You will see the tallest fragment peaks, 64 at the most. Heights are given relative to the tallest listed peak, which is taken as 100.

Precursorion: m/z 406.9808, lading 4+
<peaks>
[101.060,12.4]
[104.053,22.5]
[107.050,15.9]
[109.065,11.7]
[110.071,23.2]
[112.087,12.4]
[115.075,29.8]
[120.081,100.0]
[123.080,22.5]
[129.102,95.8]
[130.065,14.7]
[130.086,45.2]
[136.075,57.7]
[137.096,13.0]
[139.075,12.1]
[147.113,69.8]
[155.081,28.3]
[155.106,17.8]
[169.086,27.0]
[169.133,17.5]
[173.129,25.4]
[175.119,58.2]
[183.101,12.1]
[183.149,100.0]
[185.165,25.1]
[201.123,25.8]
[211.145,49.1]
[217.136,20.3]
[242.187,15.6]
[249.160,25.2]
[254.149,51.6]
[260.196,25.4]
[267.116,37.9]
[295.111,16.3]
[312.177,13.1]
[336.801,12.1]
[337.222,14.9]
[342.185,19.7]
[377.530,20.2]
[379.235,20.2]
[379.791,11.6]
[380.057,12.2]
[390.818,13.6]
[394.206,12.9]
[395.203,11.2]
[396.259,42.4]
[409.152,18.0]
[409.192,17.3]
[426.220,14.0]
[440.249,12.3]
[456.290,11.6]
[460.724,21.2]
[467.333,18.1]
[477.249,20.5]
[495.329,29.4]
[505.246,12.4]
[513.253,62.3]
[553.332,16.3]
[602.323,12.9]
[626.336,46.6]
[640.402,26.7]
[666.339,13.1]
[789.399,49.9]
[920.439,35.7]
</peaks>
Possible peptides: {"KIPGVPIMYISNHR": "99%"}
PTMs: none
Cleavages seen: 10 of 13
Protein's organism: Homo sapiens
Annotated peaks:
mz,ion
175.12,y1
312.18,y2
426.22,y3
513.25,y4
626.34,y5
789.40,y6
395.20,y6++
920.44,y7
460.72,y7++
377.53,y9+++
242.19,b2
396.26,b4
495.33,b5
409.19,y3-NH3
379.24,b4-NH3
467.33,a5
254.15,int PGV
342.19,int PIM
505.25,int PIMY
104.05,imm. M
110.07,imm. H
112.09,imm. R-NH3
136.08,imm. Y

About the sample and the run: The biological source of the sample is Homo sapiens. Sample conditions: strain: primary erythroid progenitor (CFU-E) cells; material: whole cell lysate; clinical group: healthy donor; treatment: unstimulated, growth factor deprived; method: label-free LC-MS/MS, Q Exactive. Cleavage enzyme: trypsin. Precursors were fragmented using HCD.